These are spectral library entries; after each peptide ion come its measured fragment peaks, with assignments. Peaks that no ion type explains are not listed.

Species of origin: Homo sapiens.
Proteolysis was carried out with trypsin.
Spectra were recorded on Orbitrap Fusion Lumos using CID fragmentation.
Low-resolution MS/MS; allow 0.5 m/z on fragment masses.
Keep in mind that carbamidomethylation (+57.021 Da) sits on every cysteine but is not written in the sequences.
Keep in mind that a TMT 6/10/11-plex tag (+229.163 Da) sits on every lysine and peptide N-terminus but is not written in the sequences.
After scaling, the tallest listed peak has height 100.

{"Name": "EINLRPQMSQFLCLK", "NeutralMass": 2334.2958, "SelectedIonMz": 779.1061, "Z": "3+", "productMz": [1480.93,1125.71,1124.73,980.98,924.45,909.70,855.58,844.00,839.56,838.59,787.80,763.55,762.56,741.10,714.30,699.61,650.44,649.47,587.46,586.45,490.36,489.40,472.33,428.41,376.29,359.19,331.28], "abundance": [17,17,19,42,77,43,10,16,36,65,47,34,63,15,71,29,48,100,11,25,11,42,12,26,49,29,10], "annotation": ["y10+","y7+ isotope","y7+","b14++","b13++","y5+","b5+","b12++","b5-NH3+ isotope","b5-NH3+","b11++","y4+ isotope","y4+","y10++","b10++","b4+","y3+ isotope","y3+","b3+ isotope","b3+","y2+ isotope","y2+","b2+","b5++","y1+","b1+","a1+"]}
Assignment confidence: 99%

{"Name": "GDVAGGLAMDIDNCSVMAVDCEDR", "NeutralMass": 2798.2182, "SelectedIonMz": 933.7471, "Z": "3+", "productMz": [1570.61,1345.70,1344.67,1230.67,1229.65,1182.55,1181.50,1117.68,1116.57,1094.60,1053.99,1004.28,1002.66,1001.60,996.47,995.49,968.82,903.32,893.83,871.63,870.55,865.45,864.40,810.17,800.66,799.51,794.36,793.39,729.94,728.64,695.31,694.32,686.43,676.26,629.50,580.24,579.21,572.41,501.27,402.32], "abundance": [4,5,6,16,18,10,13,6,9,4,69,57,9,16,26,48,33,15,19,7,14,15,31,59,6,31,10,20,5,4,28,100,6,4,3,3,10,9,6,3], "annotation": ["y13+","b12+ isotope","b12+","b11+ isotope","b11+","y10+ isotope","y10+","b10+ isotope","b10+","y9+","b19++","b18++","b9+ isotope","b9+","y8+ isotope","y8+","b17++","b16++","b16-H2O++","b8+ isotope","b8+","y7+ isotope","y7+","b14++","b7+ isotope","b7+","y6+ isotope","y6+","b13++","y12++","y5+ isotope","y5+","b6+","y5-H2O+","b5+","y4+ isotope","y4+","b4+","b3+","b2+"]}
Assignment confidence: 99%

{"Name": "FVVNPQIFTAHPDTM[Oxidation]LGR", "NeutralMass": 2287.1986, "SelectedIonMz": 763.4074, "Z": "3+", "productMz": [1346.85,1261.72,1174.79,1114.60,1027.70,1013.69,956.79,942.53,914.64,848.61,805.48,742.24,689.48,631.43,593.37,514.42,471.90], "abundance": [7,5,4,4,7,9,9,13,11,10,24,100,18,6,8,11,5], "annotation": ["b10+","y11+","b8+","y10+","b7+","y9+","y17++","y8+","b6+","b13++ or y15-H2O++","y7+","b11++","b4+","y11++","y5+","b7++","y8++"]}
Assignment confidence: 99%

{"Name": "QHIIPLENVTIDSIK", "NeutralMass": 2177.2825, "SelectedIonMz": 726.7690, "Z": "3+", "productMz": [1060.75,1004.67,906.60,905.61,888.61,887.70,805.61,804.61,802.00,744.84,721.54,692.52,691.54,687.92,673.50,637.45,609.47,608.48,587.85,577.51,576.52,531.17,495.37,490.41,489.42,377.34,376.34], "abundance": [5,6,55,77,14,6,25,40,22,14,12,48,100,24,9,70,26,57,29,19,46,17,8,13,39,20,91], "annotation": ["b7+","y7+","y6+ isotope","y6+","y6-NH3+","y6-H2O+","y5+ isotope","y5+","b12++","b11++","b4+","y4+ isotope","y4+","b10++","y4-H2O+","b9++","b3+ isotope","b3+","b8++","y3+ isotope","y3+","b7++","b2+","y2+ isotope","y2+","y1+ isotope","y1+"]}
Assignment confidence: 99%